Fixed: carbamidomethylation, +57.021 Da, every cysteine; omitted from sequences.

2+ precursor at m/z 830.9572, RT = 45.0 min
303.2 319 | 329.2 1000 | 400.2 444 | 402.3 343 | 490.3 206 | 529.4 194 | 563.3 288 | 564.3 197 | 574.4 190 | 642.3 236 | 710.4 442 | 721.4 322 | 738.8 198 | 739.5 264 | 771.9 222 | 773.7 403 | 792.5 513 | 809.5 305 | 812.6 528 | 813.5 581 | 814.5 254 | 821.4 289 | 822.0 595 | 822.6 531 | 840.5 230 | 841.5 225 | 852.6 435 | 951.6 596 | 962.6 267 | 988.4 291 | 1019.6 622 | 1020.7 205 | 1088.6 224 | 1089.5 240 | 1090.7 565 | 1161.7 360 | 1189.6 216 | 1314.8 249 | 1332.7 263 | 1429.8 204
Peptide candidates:
  DRIPSVAIVGYTNAGK | 0.90
Elemental formula: C73H121N21O23
Calculated mass: 1659.8944 Da
Share of listed intensity explained: 25%
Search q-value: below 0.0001
Protein match: GTPase HflX (hflX, U1GJQ2)
Position in protein: 256-271
Fragment annotation: 490.3 (y5); 710.4 (y7); 739.5 (b7); 773.7 (y15²⁺); 809.5 (y8); 822.0 (precursor-H2O²⁺); 852.6 (b8); 951.6 (b9); 1429.8 (a14)

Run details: Organism(s): Cutibacterium granulosum DSM 20700. The peptides come from proteins digested with trypsin. The spectra come from Orbitrap Fusion Lumos, and fragmentation was by CID. Fragments were measured at unit resolution, so match them within 0.5 m/z.